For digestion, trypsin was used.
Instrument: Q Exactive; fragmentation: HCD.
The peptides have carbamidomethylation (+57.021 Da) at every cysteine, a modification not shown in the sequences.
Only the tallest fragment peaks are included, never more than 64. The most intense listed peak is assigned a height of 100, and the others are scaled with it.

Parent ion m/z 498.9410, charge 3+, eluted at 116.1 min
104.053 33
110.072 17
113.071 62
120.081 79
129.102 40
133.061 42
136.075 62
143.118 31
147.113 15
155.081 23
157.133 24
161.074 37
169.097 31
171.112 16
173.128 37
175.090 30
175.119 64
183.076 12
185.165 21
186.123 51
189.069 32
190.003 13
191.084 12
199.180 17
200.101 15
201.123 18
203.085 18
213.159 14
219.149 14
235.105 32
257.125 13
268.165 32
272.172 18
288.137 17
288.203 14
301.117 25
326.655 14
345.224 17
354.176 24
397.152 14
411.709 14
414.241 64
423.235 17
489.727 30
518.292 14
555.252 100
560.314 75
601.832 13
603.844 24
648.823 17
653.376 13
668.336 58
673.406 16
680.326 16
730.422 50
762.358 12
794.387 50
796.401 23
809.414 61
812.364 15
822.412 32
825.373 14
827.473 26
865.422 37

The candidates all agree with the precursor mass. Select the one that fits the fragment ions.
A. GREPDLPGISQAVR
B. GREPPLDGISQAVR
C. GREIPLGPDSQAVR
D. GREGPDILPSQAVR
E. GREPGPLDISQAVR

Result: A, GREPDLPGISQAVR. Match counts for b and y ions: 10 for A, 8 for B, 3 for C, 3 for D and 6 for E.

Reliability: almost certain, 99%
Interpreted peaks:
ion	m/z
y1	175.12
int. LPG	268.17
y3	345.22
b8++	411.71
y8++	414.24
b5	555.25
y5	560.31
b6	668.34
y7	730.42
b8	822.41
y8	827.47